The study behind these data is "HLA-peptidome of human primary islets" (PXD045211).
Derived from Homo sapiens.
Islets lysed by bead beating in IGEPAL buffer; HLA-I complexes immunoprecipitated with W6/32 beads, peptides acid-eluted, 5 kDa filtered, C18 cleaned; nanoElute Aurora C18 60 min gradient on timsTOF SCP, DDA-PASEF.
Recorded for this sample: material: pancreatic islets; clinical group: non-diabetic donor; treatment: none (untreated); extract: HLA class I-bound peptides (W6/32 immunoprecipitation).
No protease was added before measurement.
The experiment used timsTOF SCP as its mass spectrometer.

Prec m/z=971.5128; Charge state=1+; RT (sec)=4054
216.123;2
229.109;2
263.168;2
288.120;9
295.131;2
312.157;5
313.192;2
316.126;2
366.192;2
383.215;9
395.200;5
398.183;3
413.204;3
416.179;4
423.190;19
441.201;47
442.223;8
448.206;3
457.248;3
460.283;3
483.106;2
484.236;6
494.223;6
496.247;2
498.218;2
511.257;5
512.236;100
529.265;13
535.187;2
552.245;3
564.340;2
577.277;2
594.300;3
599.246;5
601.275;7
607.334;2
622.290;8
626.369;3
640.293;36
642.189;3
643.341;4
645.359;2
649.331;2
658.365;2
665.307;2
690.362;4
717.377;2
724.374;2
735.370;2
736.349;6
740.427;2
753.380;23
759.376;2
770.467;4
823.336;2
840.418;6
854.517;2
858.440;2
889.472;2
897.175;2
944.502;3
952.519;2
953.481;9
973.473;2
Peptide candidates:
  (pyro)-QLSEAQLSL (prob. 0.99)
Modifications: cyclisation to pyroglutamate on the N-terminus | Formula: C42H70N10O16 | Theoretical neutral mass: 970.4971 Da | Cleavages seen: 6 of 8 | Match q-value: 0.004 | Protein match: Endoplasmic reticulum membrane sensor NFE2L1 (NFE2L1, Q14494) | Position in protein: 646-654 | Species: Homo sapiens | Order not fixed by the main ion series: Q1-S3
Labelled peaks:
y4 460.283
b3 +(pyro)-QLS 312.157
b4 +E 441.201
b5 +A 512.236
b6 +Q 640.293
b7 +L 753.380
b8 +S 840.418
y6-NH3 643.341
b4-H2O 423.190
b5-H2O 494.223
b6-H2O 622.290
b7-H2O 735.370
b7-NH3 736.349
a4 413.204
a5 484.236
p-H2O 953.481
int. SEA 288.120
int. AQL 313.192
int. SEAQ 416.179